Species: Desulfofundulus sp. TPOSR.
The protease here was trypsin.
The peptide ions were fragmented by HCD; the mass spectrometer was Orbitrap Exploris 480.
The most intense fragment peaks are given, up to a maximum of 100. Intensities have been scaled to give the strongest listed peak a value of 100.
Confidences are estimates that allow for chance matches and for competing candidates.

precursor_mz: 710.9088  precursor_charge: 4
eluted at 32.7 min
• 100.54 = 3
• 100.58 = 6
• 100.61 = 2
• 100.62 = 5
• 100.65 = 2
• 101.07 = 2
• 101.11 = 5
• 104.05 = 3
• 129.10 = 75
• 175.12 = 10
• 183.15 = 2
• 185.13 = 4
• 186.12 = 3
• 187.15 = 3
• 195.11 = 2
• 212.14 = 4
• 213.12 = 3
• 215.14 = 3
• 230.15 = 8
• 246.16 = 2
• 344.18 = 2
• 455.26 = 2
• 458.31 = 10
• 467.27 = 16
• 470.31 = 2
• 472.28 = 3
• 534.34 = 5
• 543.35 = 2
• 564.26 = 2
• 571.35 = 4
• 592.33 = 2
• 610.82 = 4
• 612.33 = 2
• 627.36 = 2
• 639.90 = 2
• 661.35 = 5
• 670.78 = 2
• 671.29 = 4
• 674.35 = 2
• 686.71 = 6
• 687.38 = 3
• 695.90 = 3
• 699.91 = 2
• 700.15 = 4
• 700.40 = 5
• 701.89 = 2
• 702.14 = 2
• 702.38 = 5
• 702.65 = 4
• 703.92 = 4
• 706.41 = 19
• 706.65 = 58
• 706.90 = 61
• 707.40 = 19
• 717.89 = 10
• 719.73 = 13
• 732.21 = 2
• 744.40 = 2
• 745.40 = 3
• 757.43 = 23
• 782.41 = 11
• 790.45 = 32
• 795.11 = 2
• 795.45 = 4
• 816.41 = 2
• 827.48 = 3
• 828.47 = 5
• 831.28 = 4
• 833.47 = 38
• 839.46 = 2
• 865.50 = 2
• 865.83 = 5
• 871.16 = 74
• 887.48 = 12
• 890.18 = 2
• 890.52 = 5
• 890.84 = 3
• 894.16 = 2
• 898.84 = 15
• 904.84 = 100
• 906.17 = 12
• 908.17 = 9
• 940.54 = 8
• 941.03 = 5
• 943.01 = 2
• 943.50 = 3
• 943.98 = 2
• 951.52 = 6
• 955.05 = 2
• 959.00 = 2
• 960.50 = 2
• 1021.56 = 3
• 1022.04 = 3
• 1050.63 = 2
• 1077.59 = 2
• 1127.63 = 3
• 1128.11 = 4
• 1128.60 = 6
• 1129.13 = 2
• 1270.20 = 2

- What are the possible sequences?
  KTLEVLVRQPLELTGTEGRFDVLAR (confidence 0.99)

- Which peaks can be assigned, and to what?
  y1 = 175.12, y2 = 246.16, y4 = 458.31, y8++ = 467.27, y11++ = 610.82, y12++ = 661.35, y13++ = 717.89, y14++ = 782.41, y16++ = 887.48, y17++ = 951.52, y18+++ = 686.71, y19+++ = 719.73, y20+++ = 757.43, y21+++ = 790.45, y22+++ = 833.47, y23+++ = 871.16, y24+++ = 904.84, b2 = 230.15, b4 = 472.28, b5 = 571.35, b8++ = 470.31, b9++ = 534.34, b12++ = 703.92, b21+++ = 795.11, b23+++ = 865.83, y17-NH3++ = 943.01, b2-H2O = 212.14, b2-NH3 = 213.12, b4-NH3 = 455.26, b9-NH3 = 1050.63, a1 = 101.11, a5 = 543.35, prec-H2O++++ = 706.41, prec-NH3++++ = 706.65, internal-LA = 185.13, internal-TL-CO = 187.15, internal-TL = 215.14, internal-TLE = 344.18, Q immonium = 101.07, prec-NH3++++ 13C = 706.90, b21+++ 13C = 795.45

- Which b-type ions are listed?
  b2, b4, b5, b8, b9, b12, b21 and b23.